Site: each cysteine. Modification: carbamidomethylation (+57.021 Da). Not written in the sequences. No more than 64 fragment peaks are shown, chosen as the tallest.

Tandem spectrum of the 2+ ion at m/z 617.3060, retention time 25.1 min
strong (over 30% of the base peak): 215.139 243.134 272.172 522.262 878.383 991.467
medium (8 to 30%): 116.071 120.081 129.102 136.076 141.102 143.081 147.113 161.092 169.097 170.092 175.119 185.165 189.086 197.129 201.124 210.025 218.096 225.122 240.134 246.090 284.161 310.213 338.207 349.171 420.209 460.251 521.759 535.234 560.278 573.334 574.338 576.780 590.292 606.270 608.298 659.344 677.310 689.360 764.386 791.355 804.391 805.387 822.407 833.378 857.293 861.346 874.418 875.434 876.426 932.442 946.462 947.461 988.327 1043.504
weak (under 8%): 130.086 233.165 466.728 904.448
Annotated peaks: y1 = 147.113 | y3 = 349.171 | y4 = 420.209 | y5 = 535.234 | y6 = 606.270 | y7 = 677.310 | y8 = 791.355 | y9 = 878.383 | y10 = 991.467 | b2 = 243.134 | y1-H2O = 129.102 | y1-NH3 = 130.086 | b2-H2O = 225.122 | b3-H2O = 338.207 | a2 = 215.139 | prec-H2O 2+ = 608.298
Best candidate: ELISNAADASDK
Match probability: 0.90
Modified residues: none | Theoretical neutral mass: 1232.5885 Da | Explained intensity: 40% | Bond coverage: 9 of 11 | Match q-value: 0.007 | Precursor neutral mass: 1232.597 Da | Order not shown by the fragments: E1-L2, S10-D11

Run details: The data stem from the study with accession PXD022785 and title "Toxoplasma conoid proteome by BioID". This one is from Toxoplasma gondii RH. Recorded for this sample: strain: RH Δku80 TATi; material: tachyzoites; treatment: biotin; dose: 150 µM; time: 24 h; medium: ED1 medium in human foreskin fibroblasts; extract: streptavidin pulldown. Protease for the digest: trypsin. For these measurements the instrument was Q Exactive.